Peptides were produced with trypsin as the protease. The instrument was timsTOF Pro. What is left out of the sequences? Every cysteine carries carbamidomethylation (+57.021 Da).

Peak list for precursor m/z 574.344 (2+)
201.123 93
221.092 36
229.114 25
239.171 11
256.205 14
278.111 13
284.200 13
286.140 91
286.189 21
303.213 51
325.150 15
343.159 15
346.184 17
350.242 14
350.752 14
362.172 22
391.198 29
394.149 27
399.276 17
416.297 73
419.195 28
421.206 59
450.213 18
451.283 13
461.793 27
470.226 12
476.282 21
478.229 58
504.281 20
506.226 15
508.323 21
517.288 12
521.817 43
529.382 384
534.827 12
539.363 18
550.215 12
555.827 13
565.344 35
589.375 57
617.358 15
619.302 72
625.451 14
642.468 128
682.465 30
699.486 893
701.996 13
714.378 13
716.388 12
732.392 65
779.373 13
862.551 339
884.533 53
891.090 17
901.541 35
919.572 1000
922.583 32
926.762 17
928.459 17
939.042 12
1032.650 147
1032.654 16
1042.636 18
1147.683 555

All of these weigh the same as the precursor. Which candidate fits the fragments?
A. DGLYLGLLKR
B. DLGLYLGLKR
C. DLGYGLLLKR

C
b and y ion matches: 10 for A, 8 for B and 14 for C.

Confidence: confident, 99%
Peaks accounted for: 201.123 (a2), 221.092 (int. GY), 229.114 (b2), 278.111 (int. GYG), 286.140 (b3), 286.189 (y2-NH3), 303.213 (y2), 350.242 (y6²⁺), 391.198 (int. LGYG), 399.276 (y3-NH3), 416.297 (y3), 478.229 (a5), 506.226 (b5), 508.323 (y9-NH3²⁺), 529.382 (y4), 565.344 (precursor-H2O²⁺), 619.302 (b6), 642.468 (y5), 682.465 (y6-NH3), 699.486 (y6), 714.378 (b7-H2O), 732.392 (b7), 862.551 (y7), 919.572 (y8), 1032.654 (y9), 1147.683 (precursor)